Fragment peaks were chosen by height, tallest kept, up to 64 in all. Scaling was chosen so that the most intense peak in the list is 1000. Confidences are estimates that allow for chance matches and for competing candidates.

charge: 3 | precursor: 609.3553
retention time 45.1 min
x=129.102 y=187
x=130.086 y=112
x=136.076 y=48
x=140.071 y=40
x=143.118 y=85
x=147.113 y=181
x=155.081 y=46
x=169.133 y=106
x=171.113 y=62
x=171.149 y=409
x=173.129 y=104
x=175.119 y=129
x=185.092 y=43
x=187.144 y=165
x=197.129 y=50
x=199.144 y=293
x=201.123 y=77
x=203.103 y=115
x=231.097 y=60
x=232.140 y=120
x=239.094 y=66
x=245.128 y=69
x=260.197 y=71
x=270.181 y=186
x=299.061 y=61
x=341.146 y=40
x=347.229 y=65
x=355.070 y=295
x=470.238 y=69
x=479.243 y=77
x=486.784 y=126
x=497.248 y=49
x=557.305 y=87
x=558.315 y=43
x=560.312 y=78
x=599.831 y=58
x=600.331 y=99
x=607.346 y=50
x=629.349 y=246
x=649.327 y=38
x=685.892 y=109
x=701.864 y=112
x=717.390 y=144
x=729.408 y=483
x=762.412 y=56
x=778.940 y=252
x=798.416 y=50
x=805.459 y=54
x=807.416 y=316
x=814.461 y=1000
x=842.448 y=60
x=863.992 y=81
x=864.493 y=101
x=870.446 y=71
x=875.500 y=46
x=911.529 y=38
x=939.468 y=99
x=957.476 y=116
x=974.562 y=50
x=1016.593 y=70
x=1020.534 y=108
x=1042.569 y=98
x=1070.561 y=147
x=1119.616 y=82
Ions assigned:
143.12  internal VA-CO
155.08  internal PG
169.13  internal VP-CO
171.11  internal VA
171.15  a2
173.13  internal SL-CO
175.12  y1
185.09  internal TT-H2O
197.13  internal VP
199.14  b2
201.12  internal SL
203.10  internal TT
245.13  y2-NH3
270.18  b3
486.78  y9^2
629.35  y12^2
685.89  y13^2
717.39  y7
729.41  y14^2
778.94  y15^2
805.46  y16-H2O^2
814.46  y16^2
863.99  y17^2
864.49  y17^2 13C
1070.56  y10-NH3
Top hit: VVAVSLGLDRVPGTTVSR (very strong)
Modifications: none; Monoisotopic mass: 1825.0421 Da; Precursor error: +1.1 ppm; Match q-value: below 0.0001; Protein: Beta-ketoadipyl CoA thiolase with thiolase-like domain (FRAAL6774, Q0RAZ1); Protein positions: 71-88; Species: Frankia alni

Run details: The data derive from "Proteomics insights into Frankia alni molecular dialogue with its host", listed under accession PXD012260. The sample is from Frankia alni ACN14a. The sample: strain: ACN14a. The protein sample was treated with trypsin for digestion. Tandem mass spectra were obtained on Q Exactive.